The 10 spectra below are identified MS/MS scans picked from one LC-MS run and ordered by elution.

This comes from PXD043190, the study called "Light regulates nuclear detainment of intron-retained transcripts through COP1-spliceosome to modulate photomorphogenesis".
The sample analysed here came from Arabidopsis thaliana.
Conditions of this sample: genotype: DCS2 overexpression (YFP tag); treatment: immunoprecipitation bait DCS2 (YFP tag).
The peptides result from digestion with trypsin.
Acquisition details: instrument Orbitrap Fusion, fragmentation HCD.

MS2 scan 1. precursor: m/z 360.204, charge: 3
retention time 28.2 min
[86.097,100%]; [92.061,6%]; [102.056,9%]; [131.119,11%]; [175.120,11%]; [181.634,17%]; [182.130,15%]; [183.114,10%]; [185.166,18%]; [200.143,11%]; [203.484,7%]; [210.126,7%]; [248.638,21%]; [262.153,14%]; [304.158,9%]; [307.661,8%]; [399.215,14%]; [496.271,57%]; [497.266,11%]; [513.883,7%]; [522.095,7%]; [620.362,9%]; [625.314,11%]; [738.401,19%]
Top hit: IQVLEPHSR
Match confidence: 99%
Elemental formula: C47H79N15O14 | Bonds covered: 6 of 8
Identified fragments: [(86.097, "imm L/I"), (102.056, "imm E"), (175.120, "y1"), (248.638, "y4 2+"), (262.153, "y2"), (304.158, "y5-H2O 2+"), (399.215, "y3"), (496.271, "y4"), (625.314, "y5"), (738.401, "y6")]

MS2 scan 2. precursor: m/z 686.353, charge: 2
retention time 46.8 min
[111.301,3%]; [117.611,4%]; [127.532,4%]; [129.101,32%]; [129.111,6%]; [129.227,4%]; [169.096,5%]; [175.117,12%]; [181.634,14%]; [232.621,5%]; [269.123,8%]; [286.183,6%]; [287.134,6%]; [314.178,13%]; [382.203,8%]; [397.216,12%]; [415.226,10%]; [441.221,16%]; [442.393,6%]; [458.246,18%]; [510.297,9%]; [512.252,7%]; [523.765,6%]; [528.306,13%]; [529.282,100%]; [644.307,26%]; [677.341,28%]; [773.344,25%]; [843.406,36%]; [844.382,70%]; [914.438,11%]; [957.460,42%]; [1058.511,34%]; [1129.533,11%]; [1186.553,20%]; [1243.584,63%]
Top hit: KGGATLAEDAPWR
Match confidence: 99%
Elemental formula: C60H94N18O19 | Bonds covered: 11 of 12 | Protein match: (thale cress) hypothetical protein (At2g36835, A0A178VTC0)
Identified fragments: [(129.111, "imm R"), (169.096, "b2-NH3"), (175.117, "y1"), (286.183, "a4"), (314.178, "b4"), (397.216, "b5-H2O"), (415.226, "b5"), (441.221, "y3-NH3"), (458.246, "y3"), (510.297, "b6-H2O"), (512.252, "y4-NH3"), (528.306, "b6"), (529.282, "y4"), (644.307, "y5"), (677.341, "p-H2O 2+"), (773.344, "y6"), (843.406, "b9"), (844.382, "y7"), (914.438, "b10"), (957.460, "y8"), (1058.511, "y9"), (1129.533, "y10"), (1186.553, "y11"), (1243.584, "y12")]

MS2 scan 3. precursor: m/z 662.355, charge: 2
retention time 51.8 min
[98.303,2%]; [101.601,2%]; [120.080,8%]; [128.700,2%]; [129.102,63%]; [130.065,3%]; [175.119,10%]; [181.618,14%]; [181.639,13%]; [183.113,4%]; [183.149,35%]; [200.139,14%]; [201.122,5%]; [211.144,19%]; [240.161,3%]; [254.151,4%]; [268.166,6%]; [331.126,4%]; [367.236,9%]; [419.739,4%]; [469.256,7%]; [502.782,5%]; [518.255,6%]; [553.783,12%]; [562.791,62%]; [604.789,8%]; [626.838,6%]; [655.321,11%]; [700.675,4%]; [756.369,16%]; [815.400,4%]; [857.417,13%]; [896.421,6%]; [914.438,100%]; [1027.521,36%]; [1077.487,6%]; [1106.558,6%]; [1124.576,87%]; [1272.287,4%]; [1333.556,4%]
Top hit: AKPLGTTGEFFR
Match confidence: 99%
Elemental formula: C61H94N16O17 | Bonds covered: 9 of 11
Identified fragments: [(120.080, "imm F"), (175.119, "y1"), (183.113, "b2-NH3"), (183.149, "internal PL-CO"), (200.139, "b2"), (211.144, "internal PL"), (268.166, "internal PLG"), (469.256, "y3"), (553.783, "y10-H2O 2+"), (562.791, "y10 2+"), (626.838, "y11 2+"), (655.321, "y5"), (756.369, "y6"), (857.417, "y7"), (896.421, "y8-H2O"), (914.438, "y8"), (1027.521, "y9"), (1106.558, "y10-H2O"), (1124.576, "y10")]

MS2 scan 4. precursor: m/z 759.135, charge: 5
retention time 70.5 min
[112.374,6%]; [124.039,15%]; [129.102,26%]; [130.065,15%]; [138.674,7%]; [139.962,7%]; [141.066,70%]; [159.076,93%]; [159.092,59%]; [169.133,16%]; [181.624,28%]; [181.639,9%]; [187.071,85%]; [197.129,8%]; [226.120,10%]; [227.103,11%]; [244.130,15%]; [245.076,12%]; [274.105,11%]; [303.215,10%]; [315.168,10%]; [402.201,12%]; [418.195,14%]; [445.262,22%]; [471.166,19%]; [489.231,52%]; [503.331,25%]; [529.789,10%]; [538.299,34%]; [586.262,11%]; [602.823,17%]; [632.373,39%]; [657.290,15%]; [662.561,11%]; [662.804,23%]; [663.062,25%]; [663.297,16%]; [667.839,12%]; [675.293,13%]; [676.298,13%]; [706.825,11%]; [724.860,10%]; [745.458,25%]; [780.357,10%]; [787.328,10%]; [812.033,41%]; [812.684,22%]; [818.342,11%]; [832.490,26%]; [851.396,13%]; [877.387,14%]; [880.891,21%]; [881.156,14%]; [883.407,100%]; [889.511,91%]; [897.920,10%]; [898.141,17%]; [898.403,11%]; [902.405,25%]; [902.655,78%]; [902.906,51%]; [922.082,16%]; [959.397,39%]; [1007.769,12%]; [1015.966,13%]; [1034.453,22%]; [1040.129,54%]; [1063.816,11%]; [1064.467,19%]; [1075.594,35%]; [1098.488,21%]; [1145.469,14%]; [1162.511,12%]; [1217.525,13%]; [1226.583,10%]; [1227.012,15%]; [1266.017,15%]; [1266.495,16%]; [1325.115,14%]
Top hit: GESSDKAPEEDPVQEKEEDDEDEEWGSLESLRK
Match confidence: 90%
Elemental formula: C156H239N41O69 | Bonds covered: 13 of 32
Identified fragments: [(129.102, "y1-H2O"), (159.076, "a2"), (159.092, "imm W"), (187.071, "b2"), (274.105, "b3"), (303.215, "y2"), (315.168, "internal DKA"), (402.201, "internal SDKA"), (418.195, "internal SSDK"), (445.262, "y8 2+"), (503.331, "y4"), (529.789, "y9-NH3 2+"), (538.299, "y9 2+"), (602.823, "y10 2+"), (632.373, "y5"), (657.290, "b7-H2O"), (675.293, "b7"), (724.860, "y12 2+"), (745.458, "y6"), (832.490, "y7"), (889.511, "y8"), (1075.594, "y9"), (1145.469, "b11"), (1217.525, "y20-NH3 2+")]

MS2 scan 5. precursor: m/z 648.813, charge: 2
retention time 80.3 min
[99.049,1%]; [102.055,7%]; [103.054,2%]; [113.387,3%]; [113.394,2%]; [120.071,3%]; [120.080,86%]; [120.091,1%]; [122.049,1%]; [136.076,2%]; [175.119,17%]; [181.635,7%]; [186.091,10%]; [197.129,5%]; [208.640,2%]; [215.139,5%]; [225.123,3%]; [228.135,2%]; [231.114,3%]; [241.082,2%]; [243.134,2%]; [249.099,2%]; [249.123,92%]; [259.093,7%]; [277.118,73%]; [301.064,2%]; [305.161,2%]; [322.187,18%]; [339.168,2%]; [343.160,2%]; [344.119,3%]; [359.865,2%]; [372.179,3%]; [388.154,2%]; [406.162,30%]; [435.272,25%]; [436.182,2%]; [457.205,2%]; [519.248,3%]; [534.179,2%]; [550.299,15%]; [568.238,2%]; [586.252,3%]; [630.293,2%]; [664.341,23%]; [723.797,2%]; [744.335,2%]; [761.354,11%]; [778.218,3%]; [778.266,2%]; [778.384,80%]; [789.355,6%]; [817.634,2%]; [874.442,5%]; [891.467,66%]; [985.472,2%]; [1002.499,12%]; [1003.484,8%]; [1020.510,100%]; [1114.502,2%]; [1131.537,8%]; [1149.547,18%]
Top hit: FEELNNDLFR
Match confidence: 99%
Elemental formula: C58H85N15O19 | Bonds covered: 9 of 9
Identified fragments: [(102.055, "imm E"), (120.080, "imm F"), (175.119, "y1"), (215.139, "internal EL-CO"), (225.123, "internal EL-H2O"), (228.135, "internal LN"), (241.082, "internal EE-H2O"), (243.134, "internal EL"), (249.123, "a2"), (259.093, "internal EE"), (277.118, "b2"), (305.161, "y2-NH3"), (322.187, "y2"), (343.160, "internal NDL"), (344.119, "internal NND"), (372.179, "internal EEL"), (388.154, "b3-H2O"), (406.162, "b3"), (435.272, "y3"), (457.205, "internal LNND"), (519.248, "b4"), (550.299, "y4"), (664.341, "y5"), (761.354, "y6-NH3"), (778.384, "y6"), (874.442, "y7-NH3"), (891.467, "y7"), (1002.499, "y8-H2O"), (1003.484, "y8-NH3"), (1020.510, "y8"), (1131.537, "y9-H2O"), (1149.547, "y9")]

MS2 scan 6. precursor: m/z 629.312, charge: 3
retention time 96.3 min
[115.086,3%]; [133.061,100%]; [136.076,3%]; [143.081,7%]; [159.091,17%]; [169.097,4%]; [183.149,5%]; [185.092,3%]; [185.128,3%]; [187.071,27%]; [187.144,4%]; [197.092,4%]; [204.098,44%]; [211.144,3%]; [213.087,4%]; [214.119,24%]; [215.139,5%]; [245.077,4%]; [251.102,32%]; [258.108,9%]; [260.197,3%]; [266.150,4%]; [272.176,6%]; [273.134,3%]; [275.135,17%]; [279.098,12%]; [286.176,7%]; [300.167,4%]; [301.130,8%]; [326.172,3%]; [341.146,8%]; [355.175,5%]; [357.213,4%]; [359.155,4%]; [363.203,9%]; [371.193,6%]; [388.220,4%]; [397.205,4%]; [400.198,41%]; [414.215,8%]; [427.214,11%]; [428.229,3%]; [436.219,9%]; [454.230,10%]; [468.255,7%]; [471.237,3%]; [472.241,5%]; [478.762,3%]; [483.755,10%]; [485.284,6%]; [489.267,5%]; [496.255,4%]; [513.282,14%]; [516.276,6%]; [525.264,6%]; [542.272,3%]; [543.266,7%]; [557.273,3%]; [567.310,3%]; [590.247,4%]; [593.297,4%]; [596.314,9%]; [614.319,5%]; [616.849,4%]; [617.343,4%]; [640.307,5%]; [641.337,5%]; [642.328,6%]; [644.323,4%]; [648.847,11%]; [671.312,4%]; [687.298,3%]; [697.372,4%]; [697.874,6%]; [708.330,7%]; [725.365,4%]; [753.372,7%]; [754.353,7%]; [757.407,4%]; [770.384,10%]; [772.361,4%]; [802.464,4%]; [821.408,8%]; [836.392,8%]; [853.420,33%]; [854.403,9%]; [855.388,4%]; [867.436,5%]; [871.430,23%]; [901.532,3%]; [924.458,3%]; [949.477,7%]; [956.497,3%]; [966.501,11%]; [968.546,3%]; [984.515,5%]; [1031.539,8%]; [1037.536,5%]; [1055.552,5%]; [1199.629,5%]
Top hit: DYVDPPPAPLLDM[+15.9949]GELK
Match confidence: 90%
Elemental formula: C85H132N18O28S | Bonds covered: 9 of 16 | Protein match: Aquaporin PIP2-7 (PIP2-7, P93004)
Identified fragments: [(136.076, "imm Y"), (251.102, "a2"), (260.197, "y2"), (279.098, "b2"), (516.276, "y9 2+"), (590.247, "b5"), (593.297, "y5"), (616.849, "y12-CH4SO 2+"), (644.323, "y6-CH4SO"), (648.847, "y12 2+"), (687.298, "b6"), (697.372, "y13 2+"), (697.874, "y13 2+ isotope"), (708.330, "y6"), (757.407, "y7-CH4SO"), (821.408, "y7"), (855.388, "b8"), (1031.539, "y9"), (1199.629, "y11")]

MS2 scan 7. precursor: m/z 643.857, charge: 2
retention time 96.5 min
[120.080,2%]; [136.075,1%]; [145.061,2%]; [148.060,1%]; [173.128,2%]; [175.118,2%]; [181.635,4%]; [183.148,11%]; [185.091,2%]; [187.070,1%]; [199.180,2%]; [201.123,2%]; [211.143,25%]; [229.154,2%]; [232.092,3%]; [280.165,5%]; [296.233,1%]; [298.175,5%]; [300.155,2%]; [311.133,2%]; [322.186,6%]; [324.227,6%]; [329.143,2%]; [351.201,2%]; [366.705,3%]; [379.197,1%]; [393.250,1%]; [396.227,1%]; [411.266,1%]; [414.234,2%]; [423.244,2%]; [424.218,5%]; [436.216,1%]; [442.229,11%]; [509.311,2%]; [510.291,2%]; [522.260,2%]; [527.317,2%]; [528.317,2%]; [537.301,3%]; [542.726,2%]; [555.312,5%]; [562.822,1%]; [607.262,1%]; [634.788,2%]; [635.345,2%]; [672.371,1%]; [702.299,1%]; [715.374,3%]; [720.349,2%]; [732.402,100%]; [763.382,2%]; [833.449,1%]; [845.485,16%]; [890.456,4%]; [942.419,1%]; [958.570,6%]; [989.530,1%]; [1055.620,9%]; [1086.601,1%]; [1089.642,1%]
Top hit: SGSPLIPLAEFR
Match confidence: 99%
Elemental formula: C59H95N15O17 | Bonds covered: 9 of 11
Identified fragments: [(120.080, "imm F"), (145.061, "b2"), (175.118, "y1"), (183.148, "internal PL-CO"), (185.091, "internal SP"), (211.143, "internal PL"), (232.092, "b3"), (280.165, "internal SPL-H2O"), (298.175, "internal SPL"), (311.133, "b4-H2O"), (322.186, "y2"), (324.227, "internal PLI"), (329.143, "b4"), (366.705, "y6 2+"), (414.234, "a5"), (423.244, "y7 2+"), (424.218, "b5-H2O"), (442.229, "b5"), (522.260, "y4"), (527.317, "a6"), (528.317, "y9 2+"), (537.301, "b6-H2O"), (555.312, "b6"), (562.822, "y10-H2O 2+"), (635.345, "y5"), (715.374, "y6-NH3"), (732.402, "y6"), (845.485, "y7"), (958.570, "y8"), (1055.620, "y9")]

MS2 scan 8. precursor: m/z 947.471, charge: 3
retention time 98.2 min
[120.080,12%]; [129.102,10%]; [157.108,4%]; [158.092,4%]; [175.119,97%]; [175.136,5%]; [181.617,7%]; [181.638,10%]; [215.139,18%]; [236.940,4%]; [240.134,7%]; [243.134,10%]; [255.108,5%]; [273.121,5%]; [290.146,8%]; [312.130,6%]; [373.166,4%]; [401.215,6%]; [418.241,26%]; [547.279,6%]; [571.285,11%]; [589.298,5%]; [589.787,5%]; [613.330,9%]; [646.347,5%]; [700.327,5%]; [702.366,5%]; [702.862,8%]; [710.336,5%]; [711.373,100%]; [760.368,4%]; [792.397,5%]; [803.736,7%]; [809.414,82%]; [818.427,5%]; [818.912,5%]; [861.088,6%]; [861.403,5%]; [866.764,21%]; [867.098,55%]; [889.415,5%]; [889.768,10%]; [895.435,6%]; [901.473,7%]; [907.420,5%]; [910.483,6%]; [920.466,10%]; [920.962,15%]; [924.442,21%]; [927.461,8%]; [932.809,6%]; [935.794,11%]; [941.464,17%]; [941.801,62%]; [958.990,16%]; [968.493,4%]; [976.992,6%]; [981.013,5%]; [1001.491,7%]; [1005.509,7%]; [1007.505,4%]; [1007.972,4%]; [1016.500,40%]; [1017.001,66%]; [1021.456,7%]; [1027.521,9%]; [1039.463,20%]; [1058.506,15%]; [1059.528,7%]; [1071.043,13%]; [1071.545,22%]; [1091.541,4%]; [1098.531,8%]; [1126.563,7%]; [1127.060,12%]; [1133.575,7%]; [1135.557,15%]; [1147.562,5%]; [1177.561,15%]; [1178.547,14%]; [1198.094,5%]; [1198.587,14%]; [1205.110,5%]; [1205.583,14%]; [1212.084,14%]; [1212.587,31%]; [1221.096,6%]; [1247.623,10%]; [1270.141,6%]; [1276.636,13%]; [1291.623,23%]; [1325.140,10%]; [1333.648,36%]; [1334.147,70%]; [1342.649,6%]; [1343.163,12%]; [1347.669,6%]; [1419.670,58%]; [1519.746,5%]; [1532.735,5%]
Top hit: LEGDRESTLGFVDLLRDDYVEKDR
Match confidence: 99%
Elemental formula: C122H194N34O44 | Bonds covered: 18 of 23 | Protein match: Ribulose bisphosphate carboxylase large chain (rbcL, O03042)
Identified fragments: [(120.080, "imm F"), (157.108, "y1-H2O"), (158.092, "y1-NH3"), (175.119, "y1"), (215.139, "a2"), (243.134, "b2"), (273.121, "y2-NH3"), (290.146, "y2"), (401.215, "y3-NH3"), (418.241, "y3"), (547.279, "y4"), (571.285, "b5"), (646.347, "y5"), (700.327, "b6"), (702.366, "y11-H2O 2+"), (702.862, "y11-NH3 2+"), (710.336, "b13 2+"), (711.373, "y11 2+"), (760.368, "y12-NH3 2+"), (792.397, "y6-NH3"), (809.414, "y6"), (818.427, "y13 2+"), (866.764, "y22 3+"), (867.098, "y22 3+ isotope"), (901.473, "b16 2+"), (907.420, "y7-NH3"), (920.466, "y15 2+"), (920.962, "y15 2+ isotope"), (924.442, "y7"), (941.464, "p-H2O 3+"), (941.801, "p-NH3 3+"), (958.990, "b17 2+"), (968.493, "y16-NH3 2+"), (976.992, "y16 2+"), (1001.491, "b9"), (1007.505, "b18-H2O 2+"), (1007.972, "b18-NH3 2+"), (1016.500, "b18 2+"), (1017.001, "b18 2+ isotope"), (1021.456, "y8-H2O"), (1027.521, "y17 2+"), (1039.463, "y8"), (1058.506, "b10"), (1071.043, "y18 2+"), (1071.545, "y18 2+ isotope"), (1126.563, "y19-H2O 2+"), (1127.060, "y19-NH3 2+"), (1135.557, "y19 2+"), (1147.562, "b20 2+"), (1177.561, "y9-H2O"), (1178.547, "y9-NH3"), (1205.110, "y20-NH3 2+"), (1205.583, "b11"), (1212.084, "b21 2+"), (1212.587, "b21 2+ isotope"), (1291.623, "y10-NH3"), (1325.140, "b23-NH3 2+"), (1333.648, "b23 2+"), (1334.147, "b23 2+ isotope"), (1419.670, "b13"), (1519.746, "y12-NH3"), (1532.735, "b14")]

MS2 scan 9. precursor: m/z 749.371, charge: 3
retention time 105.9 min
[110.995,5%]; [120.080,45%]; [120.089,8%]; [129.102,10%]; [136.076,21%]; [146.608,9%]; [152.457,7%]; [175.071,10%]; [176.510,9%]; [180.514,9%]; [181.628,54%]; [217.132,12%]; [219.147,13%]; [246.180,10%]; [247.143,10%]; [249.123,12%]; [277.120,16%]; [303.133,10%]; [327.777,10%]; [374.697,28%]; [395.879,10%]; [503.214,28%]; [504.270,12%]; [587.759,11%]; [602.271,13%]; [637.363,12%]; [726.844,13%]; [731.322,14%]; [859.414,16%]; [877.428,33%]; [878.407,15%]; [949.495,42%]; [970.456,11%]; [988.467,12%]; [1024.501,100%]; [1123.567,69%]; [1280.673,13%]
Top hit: SSTTTTSTLSGVVFEPFEEVK
Match confidence: 90%
Elemental formula: C99H156N22O37 | Bonds covered: 6 of 20 | Protein match: Ferritin-3, chloroplastic (FER3, Q9LYN2)
Identified fragments: [(120.080, "imm F"), (129.102, "y1-H2O"), (175.071, "b2"), (219.147, "internal VF-CO"), (246.180, "y2"), (247.143, "internal VF"), (249.123, "internal FE-CO"), (277.120, "internal FE"), (374.697, "y6 2+"), (503.214, "internal EPFE"), (504.270, "y4"), (859.414, "y7-H2O"), (877.428, "y7"), (1024.501, "y8")]

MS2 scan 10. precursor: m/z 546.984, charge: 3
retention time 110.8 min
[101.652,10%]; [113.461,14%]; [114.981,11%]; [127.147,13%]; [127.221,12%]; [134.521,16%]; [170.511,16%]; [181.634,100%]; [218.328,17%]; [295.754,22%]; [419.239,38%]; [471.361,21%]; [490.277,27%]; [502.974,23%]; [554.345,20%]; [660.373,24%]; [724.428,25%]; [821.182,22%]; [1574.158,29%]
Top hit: VPIIMIGPGTGLAPFR
Match confidence: 90%
Elemental formula: C77H127N19O18S | Bonds covered: 5 of 15
Identified fragments: [(419.239, "y3"), (490.277, "y4"), (554.345, "b5"), (660.373, "y6"), (724.428, "b7")]